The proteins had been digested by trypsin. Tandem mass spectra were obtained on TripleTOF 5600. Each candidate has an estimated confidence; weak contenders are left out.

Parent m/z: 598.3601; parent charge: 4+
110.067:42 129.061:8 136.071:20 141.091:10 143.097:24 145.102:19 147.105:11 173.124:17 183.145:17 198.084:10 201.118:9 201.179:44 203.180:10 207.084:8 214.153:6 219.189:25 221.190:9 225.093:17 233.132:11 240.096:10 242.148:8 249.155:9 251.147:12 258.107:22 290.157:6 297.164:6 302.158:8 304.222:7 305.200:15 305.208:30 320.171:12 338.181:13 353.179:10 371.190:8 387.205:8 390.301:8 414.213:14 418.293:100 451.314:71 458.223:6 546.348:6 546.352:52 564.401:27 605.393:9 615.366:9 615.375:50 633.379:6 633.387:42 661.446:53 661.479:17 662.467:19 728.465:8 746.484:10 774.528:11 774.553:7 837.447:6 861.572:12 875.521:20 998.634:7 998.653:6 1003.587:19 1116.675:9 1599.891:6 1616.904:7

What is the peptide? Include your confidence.
[iTRAQ8plex]-IQSLEQIYLHSLPIK[iTRAQ8plex] (confidence 99%)

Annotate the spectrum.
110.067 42 ?
129.061 8 ?
136.071 20 ?
141.091 10 ?
143.097 24 ?
145.102 19 ?
147.105 11 ?
173.124 17 ?
183.145 17 ?
198.084 10 ?
201.118 9 ?
201.179 44 ?
203.180 10 ?
207.084 8 ?
214.153 6 int(QI-CO)
219.189 25 ?
221.190 9 ?
225.093 17 ?
233.132 11 ?
240.096 10 int(EQ-H2O)
242.148 8 int(QI)
249.155 9 ?
251.147 12 ?
258.107 22 int(EQ)
290.157 6 ?
297.164 6 ?
302.158 8 ?
304.222 7 ?
305.200 15 ?
305.208 30 ?
320.171 12 int(LHS-H2O)
338.181 13 int(LHS)
353.179 10 int(LEQ-H2O)
371.190 8 int(LEQ)
387.205 8 ?
390.301 8 a1
414.213 14 int(YLH)
418.293 100 b1
451.314 71 y1
458.223 6 int(QSLE)
546.348 6 ?
546.352 52 b2
564.401 27 y2
605.393 9 a3
615.366 9 ?
615.375 50 b3-H2O
633.379 6 ?
633.387 42 b3
661.446 53 y3
661.479 17 ?
662.467 19 ?
728.465 8 b4-H2O
746.484 10 b4
774.528 11 y4
774.553 7 ?
837.447 6 ?
861.572 12 y5
875.521 20 b5
998.634 7 y6
998.653 6 ?
1003.587 19 b6
1116.675 9 b7
1599.891 6 b11-NH3
1616.904 7 b11

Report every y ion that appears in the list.
y1, y2, y3, y4, y5 and y6.